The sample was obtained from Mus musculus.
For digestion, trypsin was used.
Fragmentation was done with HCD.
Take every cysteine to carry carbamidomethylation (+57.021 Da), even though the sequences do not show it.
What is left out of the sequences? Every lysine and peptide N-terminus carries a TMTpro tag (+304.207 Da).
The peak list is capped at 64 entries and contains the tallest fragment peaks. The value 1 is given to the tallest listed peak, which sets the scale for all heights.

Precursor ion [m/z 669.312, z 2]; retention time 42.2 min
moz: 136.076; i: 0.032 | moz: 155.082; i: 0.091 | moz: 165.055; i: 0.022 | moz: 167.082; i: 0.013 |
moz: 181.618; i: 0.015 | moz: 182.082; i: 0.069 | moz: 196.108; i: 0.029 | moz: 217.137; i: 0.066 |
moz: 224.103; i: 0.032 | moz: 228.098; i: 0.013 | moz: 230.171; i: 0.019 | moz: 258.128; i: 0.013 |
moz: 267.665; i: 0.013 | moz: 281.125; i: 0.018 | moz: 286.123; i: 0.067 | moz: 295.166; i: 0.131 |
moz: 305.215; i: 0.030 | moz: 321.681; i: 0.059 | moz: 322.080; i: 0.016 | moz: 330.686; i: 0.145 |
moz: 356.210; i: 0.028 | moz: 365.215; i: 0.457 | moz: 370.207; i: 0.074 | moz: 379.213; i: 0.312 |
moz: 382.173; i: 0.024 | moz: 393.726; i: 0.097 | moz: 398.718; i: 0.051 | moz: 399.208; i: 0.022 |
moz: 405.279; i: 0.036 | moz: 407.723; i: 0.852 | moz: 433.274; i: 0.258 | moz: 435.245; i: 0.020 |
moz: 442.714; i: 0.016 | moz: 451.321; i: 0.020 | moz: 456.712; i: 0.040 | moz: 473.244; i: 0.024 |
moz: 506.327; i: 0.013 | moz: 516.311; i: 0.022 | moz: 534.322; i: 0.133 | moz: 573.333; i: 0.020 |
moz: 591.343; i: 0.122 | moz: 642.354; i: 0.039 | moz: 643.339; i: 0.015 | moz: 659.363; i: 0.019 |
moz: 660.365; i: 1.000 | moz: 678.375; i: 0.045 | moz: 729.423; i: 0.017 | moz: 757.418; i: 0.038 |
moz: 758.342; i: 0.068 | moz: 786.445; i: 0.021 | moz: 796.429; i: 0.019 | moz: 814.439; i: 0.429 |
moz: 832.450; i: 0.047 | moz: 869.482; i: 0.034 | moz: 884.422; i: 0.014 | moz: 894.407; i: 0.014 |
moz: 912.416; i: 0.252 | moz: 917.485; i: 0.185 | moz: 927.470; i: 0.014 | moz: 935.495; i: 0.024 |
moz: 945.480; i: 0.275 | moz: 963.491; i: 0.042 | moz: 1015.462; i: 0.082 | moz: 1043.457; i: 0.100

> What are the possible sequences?
QTGS(+79.97)PGMIY
Estimated confidence: 99%
Other candidates: none

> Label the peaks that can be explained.
136.076 (imm. Y); 155.082 (int PG); 182.082 (y1+); 286.123 (int PGM); 295.166 (y2+); 305.215 (cleaved tag); 322.080 (int GS(+79.97)P); 399.208 (int PGMI); 405.279 (a1+); 433.274 (b1+); 506.327 (a2+); 516.311 (b2-H2O+); 534.322 (b2+); 573.333 (b3-H2O+); 591.343 (b3+); 660.365 (b4-H3PO4+); 757.418 (b5-H3PO4+); 758.342 (b4+); 814.439 (b6-H3PO4+); 884.422 (a6+); 894.407 (b6-H2O+); 912.416 (b6+); 945.480 (b7-H3PO4+); 1015.462 (a7+); 1043.457 (b7+)

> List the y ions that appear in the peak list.
y1 and y2.

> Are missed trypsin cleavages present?
It has none.

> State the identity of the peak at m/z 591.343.
The ion observed at m/z 591.343 is b3+. It represents the first 3 residues (QTG), charge 1+.

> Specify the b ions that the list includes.
b1, b2, b3, b4, b6 and b7.